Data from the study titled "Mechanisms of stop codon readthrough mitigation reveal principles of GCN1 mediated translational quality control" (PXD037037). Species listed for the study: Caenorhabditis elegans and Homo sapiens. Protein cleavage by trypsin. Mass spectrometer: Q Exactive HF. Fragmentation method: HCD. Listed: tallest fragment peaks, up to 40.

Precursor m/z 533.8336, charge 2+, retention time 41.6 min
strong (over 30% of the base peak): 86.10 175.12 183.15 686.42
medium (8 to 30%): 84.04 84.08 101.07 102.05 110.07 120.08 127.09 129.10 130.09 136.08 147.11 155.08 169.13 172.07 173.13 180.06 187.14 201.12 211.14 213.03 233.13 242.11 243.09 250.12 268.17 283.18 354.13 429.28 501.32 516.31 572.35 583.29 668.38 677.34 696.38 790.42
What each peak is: 147.11 y1 +K | 429.28 y3 +PK[Carbamidomethyl] | 516.31 y4 +S | 686.42 y6 +GL | 268.17 b3 +IGP | 129.10 y1-H2O | 130.09 y1-NH3 | 84.08 immonium K-NH3 | 86.10 immonium L/I
Best candidate: IGPLGLSPK[Carbamidomethyl]K, 75%